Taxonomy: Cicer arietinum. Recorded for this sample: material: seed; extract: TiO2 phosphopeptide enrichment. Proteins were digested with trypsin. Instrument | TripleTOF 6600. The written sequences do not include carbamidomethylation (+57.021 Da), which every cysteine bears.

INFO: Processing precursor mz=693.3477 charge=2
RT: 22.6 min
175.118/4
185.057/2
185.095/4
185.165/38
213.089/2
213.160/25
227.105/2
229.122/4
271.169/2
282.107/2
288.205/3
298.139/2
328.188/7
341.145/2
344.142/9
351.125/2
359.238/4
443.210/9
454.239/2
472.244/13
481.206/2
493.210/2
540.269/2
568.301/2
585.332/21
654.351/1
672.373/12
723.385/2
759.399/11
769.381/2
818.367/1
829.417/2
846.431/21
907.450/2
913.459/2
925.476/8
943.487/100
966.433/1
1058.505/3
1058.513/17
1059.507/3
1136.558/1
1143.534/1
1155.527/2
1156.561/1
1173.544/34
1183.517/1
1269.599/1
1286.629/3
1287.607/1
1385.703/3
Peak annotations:
m/z 175.118: y1
m/z 185.165: a2
m/z 213.089: internal-DP
m/z 213.160: b2
m/z 227.105: internal-PE
m/z 288.205: y2
m/z 298.139: internal-PEA
m/z 328.188: b3
m/z 359.238: y3
m/z 443.210: b4
m/z 472.244: y9^2+
m/z 540.269: b5
m/z 568.301: y5-NH3
m/z 585.332: y5
m/z 654.351: y6-H2O
m/z 672.373: y6
m/z 759.399: y7
m/z 829.417: y8-NH3
m/z 846.431: y8
m/z 925.476: y9-H2O
m/z 943.487: y9
m/z 1058.513: y10
m/z 1059.507: y10 isotope
m/z 1155.527: y11-H2O
m/z 1173.544: y11
m/z 1269.599: y12-NH3
m/z 1286.629: y12
Assignment: VLDDPSSSPEALR (99%)
Modified residues: none; Chemical formula: C58H96N16O23; Error: -1.9 ppm; Matched intensity: 87%; Backbone bonds with an ion: 11 of 12; Species: Cicer arietinum; Order not shown by the fragments: P9-E10